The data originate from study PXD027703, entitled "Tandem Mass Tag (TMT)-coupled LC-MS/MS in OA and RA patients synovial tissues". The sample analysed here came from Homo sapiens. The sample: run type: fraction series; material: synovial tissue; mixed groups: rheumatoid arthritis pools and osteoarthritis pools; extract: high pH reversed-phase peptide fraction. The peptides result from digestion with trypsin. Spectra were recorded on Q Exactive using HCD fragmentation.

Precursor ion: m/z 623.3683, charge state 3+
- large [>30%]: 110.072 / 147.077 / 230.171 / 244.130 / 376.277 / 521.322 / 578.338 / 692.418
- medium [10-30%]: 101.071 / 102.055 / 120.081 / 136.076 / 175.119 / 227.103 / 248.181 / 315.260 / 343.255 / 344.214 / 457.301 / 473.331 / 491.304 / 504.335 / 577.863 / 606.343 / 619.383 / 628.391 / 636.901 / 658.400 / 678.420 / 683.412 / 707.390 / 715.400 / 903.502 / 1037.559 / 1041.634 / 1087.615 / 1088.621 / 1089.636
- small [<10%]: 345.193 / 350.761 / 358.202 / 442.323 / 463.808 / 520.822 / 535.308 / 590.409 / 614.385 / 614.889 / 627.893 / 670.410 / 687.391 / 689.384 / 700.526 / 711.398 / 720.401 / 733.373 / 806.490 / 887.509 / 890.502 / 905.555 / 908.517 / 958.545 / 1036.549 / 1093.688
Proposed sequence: [+229.1629]-LK[+229.1629]PEDITQIQPQ (99%)
Modified residues: a TMT 6/10/11-plex tag on the N-terminus and a TMT 6/10/11-plex tag on K2; Precursor mass error: +0.5 ppm; Bonds covered: 9 of 11; Source protein: Integrin beta-1 (ITGB1, P05556); Organism: Homo sapiens; Neutral mass: 1867.083 Da
What each peak is: y1 = 147.08 | y2 = 244.13 | b1 = 343.26 | b2(2+) = 350.76 | b4(2+) = 463.81 | b5 = 1041.63 | b5(2+) = 521.32 | b6(2+) = 577.86 | b7(2+) = 628.39 | b8(2+) = 692.42 | y2-NH3 = 227.10 | b7-H2O(2+) = 619.38 | b8-H2O(2+) = 683.41 | a1 = 315.26 | immonium Q = 101.07 | immonium E = 102.06 | intact tag = 230.17